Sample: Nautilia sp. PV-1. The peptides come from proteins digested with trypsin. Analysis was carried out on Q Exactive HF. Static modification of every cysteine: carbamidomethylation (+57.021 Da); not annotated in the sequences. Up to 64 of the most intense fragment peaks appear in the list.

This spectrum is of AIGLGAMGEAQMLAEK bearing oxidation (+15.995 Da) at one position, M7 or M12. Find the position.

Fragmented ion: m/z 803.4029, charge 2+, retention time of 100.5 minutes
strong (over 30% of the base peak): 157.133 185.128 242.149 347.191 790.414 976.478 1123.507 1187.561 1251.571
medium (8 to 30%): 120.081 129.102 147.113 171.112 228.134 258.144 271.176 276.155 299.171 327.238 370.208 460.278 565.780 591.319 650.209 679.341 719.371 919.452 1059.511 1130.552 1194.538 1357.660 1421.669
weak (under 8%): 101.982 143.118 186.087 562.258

The modified residue is M7: AIGLGAM[Oxidation]GEAQMLAEK. There is a fit between y6 at 719.371, y7 at 790.414 and y9 at 976.478 and M7, and none between y6 at 719.371, y7 at 790.414 and y9 at 976.478 and M12.

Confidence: 99%
Fragment matches:
y1	147.113
y2	276.155
y3	347.191
y4	460.278
y5	591.319
y6	719.371
y7	790.414
y8	919.452
y9	976.478
y10	1123.507
y10 2+	562.258
y11	1194.538
y12	1251.571
y14	1421.669
b2	185.128
b3	242.149
y1-H2O	129.102
y2-H2O	258.144
y10-CH4SO	1059.511
y11-CH4SO	1130.552
y12-CH4SO	1187.561
a2	157.133
int IG-CO	143.118
int IG	171.112
int GLG	228.134
int GLGA	299.171